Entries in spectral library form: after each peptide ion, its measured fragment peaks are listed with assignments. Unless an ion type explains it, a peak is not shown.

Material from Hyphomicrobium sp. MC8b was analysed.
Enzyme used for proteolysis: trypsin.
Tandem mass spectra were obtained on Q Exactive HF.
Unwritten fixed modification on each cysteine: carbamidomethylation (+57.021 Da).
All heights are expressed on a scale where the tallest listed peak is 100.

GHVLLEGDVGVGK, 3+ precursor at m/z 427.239
102.055 35 Imm-E
110.072 16 Imm-H
129.102 92 y1-H2O
130.086 18 y1-NH3
147.112 21 y1
167.093 7 a2
186.124 19 y2-H2O
187.107 21 y2-NH3
195.088 72 b2
204.134 68 y2
294.155 100 b3
303.202 13 y3
325.188 12 b6(2+)
329.145 5 internal GDVG
360.223 44 y4
379.248 4 a4
407.241 30 b4
459.292 19 y5
520.320 7 b5
Match probability: 99%

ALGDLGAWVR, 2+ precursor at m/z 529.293
86.097 100 Imm-L/I
112.087 2 Imm-R-NH3
143.117 2 internal LG-CO
157.133 72 a2
158.093 2 y1-NH3
159.092 9 Imm-W
171.112 2 internal LG
175.119 27 y1
185.128 22 b2
201.124 7 internal DL-CO
229.118 2 internal DL
242.150 4 b3
257.161 4 y2-NH3
258.121 1 internal AW
274.187 4 y2
286.138 11 internal LGD
315.144 4 internal GAW
357.178 4 b4
428.226 2 y8-H2O(2+)
443.238 5 y3-NH3
460.268 5 y3
531.302 6 y4
588.325 30 y5
701.409 35 y6
816.431 6 y7
855.448 1 y8-H2O
873.458 35 y8
Match probability: 99%